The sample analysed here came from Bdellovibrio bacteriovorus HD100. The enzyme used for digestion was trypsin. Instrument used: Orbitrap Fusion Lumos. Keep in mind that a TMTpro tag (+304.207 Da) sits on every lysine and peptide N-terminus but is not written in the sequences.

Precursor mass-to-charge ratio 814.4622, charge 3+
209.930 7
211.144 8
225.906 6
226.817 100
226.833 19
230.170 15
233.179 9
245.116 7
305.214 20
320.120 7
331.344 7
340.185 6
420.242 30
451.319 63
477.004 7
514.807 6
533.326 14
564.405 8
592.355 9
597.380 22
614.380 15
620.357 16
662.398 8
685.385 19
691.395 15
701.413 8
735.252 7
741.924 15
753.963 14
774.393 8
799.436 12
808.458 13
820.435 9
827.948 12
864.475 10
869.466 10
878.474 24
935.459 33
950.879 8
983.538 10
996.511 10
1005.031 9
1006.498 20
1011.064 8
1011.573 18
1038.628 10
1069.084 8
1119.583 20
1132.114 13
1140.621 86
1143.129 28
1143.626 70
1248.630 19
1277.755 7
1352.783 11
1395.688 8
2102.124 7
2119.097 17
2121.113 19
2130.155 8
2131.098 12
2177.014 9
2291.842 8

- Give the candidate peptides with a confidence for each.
  DISAEDALEFYKK
Estimated confidence: high

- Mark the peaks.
  305.21 → whole tag
420.24 → b1
451.32 → y1
533.33 → b2
597.38 → y4 2+
620.36 → b3
691.40 → b4
753.96 → y7 2+
808.46 → precursor-H2O 3+
820.44 → b5
935.46 → b6
1006.50 → b7
1011.57 → y12 2+
1119.58 → b8
1248.63 → b9
1395.69 → b10

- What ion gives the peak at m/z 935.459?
  The signal at m/z 935.459 corresponds to b6, namely the first 6 residues (DISAED), charge 1+.

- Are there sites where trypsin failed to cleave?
  Missed cleavage count: 1; located after K12.

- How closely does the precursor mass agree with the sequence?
  theoretical_mz=814.4630; error=-1.0 ppm.